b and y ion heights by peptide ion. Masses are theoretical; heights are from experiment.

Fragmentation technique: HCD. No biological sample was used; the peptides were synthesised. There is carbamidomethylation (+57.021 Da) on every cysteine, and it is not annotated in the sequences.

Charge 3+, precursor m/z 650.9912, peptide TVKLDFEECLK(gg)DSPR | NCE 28
175.119 → 0.22 = y(1),
201.123 → 0.52 = b(2),
272.172 → 0.30 = y(2),
358.688 → 0.17 = y(5)²⁺,
359.204 → 0.48 = y(3),
415.230 → 0.12 = y(6)²⁺,
442.302 → 0.08 = b(4),
474.231 → 0.98 = y(4),
495.245 → 0.16 = y(7)²⁺,
557.329 → 0.19 = b(5),
704.398 → 0.13 = b(6),
716.369 → 1.00 = y(5),
739.371 → 0.09 = b(11)²⁺,
755.336 → 0.19 = y(11)²⁺,
811.878 → 0.13 = y(12)²⁺,
829.453 → 0.49 = y(6),
833.440 → 0.29 = b(7),
875.925 → 0.81 = y(13)²⁺,
962.483 → 0.27 = b(8),
989.483 → 0.49 = y(7),
1118.526 → 0.23 = y(8),
1122.514 → 0.13 = b(9),
1235.598 → 0.08 = b(10)

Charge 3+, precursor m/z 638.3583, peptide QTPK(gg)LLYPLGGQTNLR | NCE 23
175.119 → 0.01 = y(1),
230.114 → 0.08 = b(2),
373.201 → 0.02 = y(7)²⁺,
402.246 → 0.02 = y(3),
478.270 → 1.00 = y(9)²⁺,
479.771 → 0.06 = b(7)²⁺,
503.294 → 0.05 = y(4),
528.298 → 0.05 = b(8)²⁺,
559.801 → 0.20 = y(10)²⁺,
584.840 → 0.03 = b(9)²⁺,
613.351 → 0.03 = b(10)²⁺,
616.343 → 0.03 = y(11)²⁺,
631.352 → 0.03 = y(5),
688.374 → 0.11 = y(6),
745.395 → 0.46 = y(7),
795.472 → 0.06 = b(6),
842.481 → 0.38 = y(14)²⁺,
858.479 → 0.13 = y(8),
955.532 → 0.38 = y(9),
958.536 → 0.18 = b(7),
1118.595 → 0.03 = y(10)

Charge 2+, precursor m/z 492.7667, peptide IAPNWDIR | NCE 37
175.119 → 0.18 = y(1),
185.128 → 0.10 = b(2),
288.203 → 1.00 = y(2),
400.706 → 0.12 = y(6)²⁺,
403.230 → 0.10 = y(3),
589.309 → 0.22 = y(4),
703.352 → 0.47 = y(5),
800.405 → 0.35 = y(6),
871.442 → 0.05 = y(7)

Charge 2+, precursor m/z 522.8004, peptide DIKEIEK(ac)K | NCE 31
147.113 → 0.12 = y(1),
229.118 → 0.07 = b(2),
317.218 → 0.38 = y(2),
357.213 → 0.03 = b(3),
408.745 → 1.00 = y(6)²⁺,
446.261 → 0.14 = y(3),
465.287 → 0.56 = y(7)²⁺,
486.256 → 0.13 = b(4),
559.345 → 0.31 = y(4),
599.340 → 0.05 = b(5),
688.388 → 0.73 = y(5),
728.383 → 0.05 = b(6),
816.483 → 0.50 = y(6),
898.488 → 0.04 = b(7)

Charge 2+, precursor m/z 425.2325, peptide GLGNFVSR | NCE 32
171.113 → 0.18 = b(2),
175.119 → 0.10 = y(1),
228.134 → 0.04 = b(3),
262.151 → 0.18 = y(2),
342.177 → 0.01 = b(4),
361.219 → 0.23 = y(3),
508.288 → 0.25 = y(4),
622.331 → 0.14 = y(5),
679.352 → 1.00 = y(6)

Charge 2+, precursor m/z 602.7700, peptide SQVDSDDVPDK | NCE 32
147.113 → 0.05 = y(1),
216.098 → 0.96 = b(2),
262.140 → 0.05 = y(2),
315.166 → 0.08 = b(3),
359.193 → 1.00 = y(3),
430.193 → 0.02 = b(4),
458.261 → 0.14 = y(4),
573.288 → 0.06 = y(5),
688.315 → 0.04 = y(6),
747.279 → 0.01 = b(7),
775.347 → 0.16 = y(7),
890.374 → 0.38 = y(8),
989.442 → 0.50 = y(9)

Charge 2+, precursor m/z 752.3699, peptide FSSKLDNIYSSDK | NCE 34
147.113 → 0.43 = y(1),
235.108 → 0.21 = b(2),
262.140 → 0.38 = y(2),
322.140 → 0.02 = b(3),
349.172 → 0.54 = y(3),
396.698 → 0.02 = b(7)²⁺,
436.204 → 0.86 = y(4),
450.235 → 0.10 = b(4),
563.319 → 0.22 = b(5),
591.804 → 0.34 = y(10)²⁺,
599.267 → 0.84 = y(5),
635.320 → 0.33 = y(11)²⁺,
678.346 → 0.17 = b(6),
678.836 → 0.33 = y(12)²⁺,
712.351 → 0.20 = y(6),
792.389 → 0.16 = b(7),
826.394 → 0.39 = y(7),
905.473 → 0.15 = b(8),
941.421 → 0.87 = y(8),
1054.505 → 1.00 = y(9),
1068.536 → 0.05 = b(9),
1155.568 → 0.02 = b(10),
1182.600 → 0.16 = y(10),
1269.632 → 0.20 = y(11),
1356.664 → 0.06 = y(12),
1357.627 → 0.06 = b(12)

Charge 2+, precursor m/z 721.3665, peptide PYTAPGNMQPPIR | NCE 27
261.123 → 0.18 = b(2),
362.171 → 0.22 = b(3),
385.256 → 0.02 = y(3),
433.208 → 0.20 = b(4),
482.309 → 0.15 = y(4),
505.266 → 0.18 = y(9)²⁺,
530.261 → 0.02 = b(5),
540.785 → 0.06 = y(10)²⁺,
610.367 → 0.04 = y(5),
672.840 → 0.01 = y(12)²⁺,
741.408 → 0.03 = y(6),
855.451 → 0.02 = y(7),
912.472 → 0.05 = y(8),
960.424 → 0.03 = b(9),
1009.525 → 1.00 = y(9),
1080.562 → 0.14 = y(10),
1181.609 → 0.22 = y(11),
1344.673 → 0.02 = y(12)

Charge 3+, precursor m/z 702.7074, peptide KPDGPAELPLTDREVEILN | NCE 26
133.061 → 0.49 = y(1),
226.155 → 0.03 = b(2),
246.145 → 0.23 = y(2),
341.182 → 0.06 = b(3),
359.229 → 0.02 = y(3),
404.714 → 0.02 = b(8)²⁺,
453.240 → 0.03 = b(9)²⁺,
695.336 → 0.05 = b(7),
760.391 → 0.03 = b(14)²⁺,
808.420 → 0.07 = b(8),
809.925 → 0.13 = b(15)²⁺,
874.447 → 0.71 = b(16)²⁺,
930.989 → 1.00 = b(17)²⁺,
987.531 → 0.79 = b(18)²⁺

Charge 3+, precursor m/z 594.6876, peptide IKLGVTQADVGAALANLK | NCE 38
147.113 → 0.21 = y(1),
242.186 → 0.27 = b(2),
260.197 → 0.24 = y(2),
279.684 → 0.02 = y(5)²⁺,
355.270 → 0.09 = b(3),
370.737 → 0.03 = b(7)²⁺,
374.240 → 0.46 = y(3),
445.277 → 0.79 = y(4),
463.769 → 0.05 = b(9)²⁺,
511.360 → 0.13 = b(5),
558.361 → 0.55 = y(5),
612.408 → 0.08 = b(6),
629.398 → 0.61 = y(6),
700.435 → 0.25 = y(7),
740.466 → 0.14 = b(7),
757.457 → 1.00 = y(8),
811.504 → 0.06 = b(8),
856.525 → 0.14 = y(9),
926.531 → 0.43 = b(9),
971.552 → 0.09 = y(10),
1025.599 → 0.02 = b(10),
1042.589 → 0.05 = y(11),
1082.620 → 0.03 = b(11),
1153.658 → 0.02 = b(12)

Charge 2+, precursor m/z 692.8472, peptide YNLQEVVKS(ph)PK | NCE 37
147.113 → 0.09 = y(1),
244.166 → 0.36 = y(2),
278.114 → 1.00 = b(2),
391.198 → 0.19 = b(3),
411.164 → 0.13 = y(3),
519.256 → 0.03 = b(4),
539.259 → 0.07 = y(4),
638.327 → 0.10 = y(5),
648.299 → 0.06 = b(5),
737.396 → 0.10 = y(6),
747.367 → 0.02 = b(6),
866.438 → 0.09 = y(7),
994.497 → 0.03 = y(8),
1107.581 → 0.05 = y(9)

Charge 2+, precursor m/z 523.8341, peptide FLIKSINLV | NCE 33
118.086 → 0.52 = y(1),
231.170 → 0.34 = y(2),
261.160 → 0.81 = b(2),
345.213 → 0.02 = y(3),
374.244 → 0.12 = b(3),
408.753 → 0.06 = b(7)²⁺,
465.295 → 0.02 = b(8)²⁺,
502.339 → 0.06 = b(4),
545.329 → 0.02 = y(5),
589.371 → 0.15 = b(5),
673.424 → 0.24 = y(6),
702.455 → 0.18 = b(6),
786.508 → 0.56 = y(7),
816.498 → 1.00 = b(7),
899.592 → 0.09 = y(8),
929.582 → 0.15 = b(8)